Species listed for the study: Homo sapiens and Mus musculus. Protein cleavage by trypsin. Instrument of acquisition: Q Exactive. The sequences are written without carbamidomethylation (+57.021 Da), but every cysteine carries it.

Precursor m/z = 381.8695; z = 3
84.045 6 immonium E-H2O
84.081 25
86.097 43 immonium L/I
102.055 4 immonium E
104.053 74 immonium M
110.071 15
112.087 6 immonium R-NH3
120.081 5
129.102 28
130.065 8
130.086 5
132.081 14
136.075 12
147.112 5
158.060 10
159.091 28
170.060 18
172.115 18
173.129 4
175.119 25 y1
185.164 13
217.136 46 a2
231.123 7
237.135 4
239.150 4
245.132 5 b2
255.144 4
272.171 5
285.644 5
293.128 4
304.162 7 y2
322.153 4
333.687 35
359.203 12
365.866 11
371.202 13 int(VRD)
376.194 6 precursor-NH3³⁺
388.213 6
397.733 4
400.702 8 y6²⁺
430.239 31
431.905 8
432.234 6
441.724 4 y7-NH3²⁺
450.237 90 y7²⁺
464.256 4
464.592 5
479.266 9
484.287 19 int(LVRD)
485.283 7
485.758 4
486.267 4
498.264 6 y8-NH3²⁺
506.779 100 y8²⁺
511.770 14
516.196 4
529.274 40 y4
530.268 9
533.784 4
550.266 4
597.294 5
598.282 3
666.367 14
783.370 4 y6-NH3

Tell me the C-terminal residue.
Arginine [R].

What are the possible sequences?
  MLVRDPQER: 0.99

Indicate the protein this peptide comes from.
Serine/threonine-protein kinase PAK 6 (PAK6, Q9NQU5, Homo sapiens), residues 638 to 646.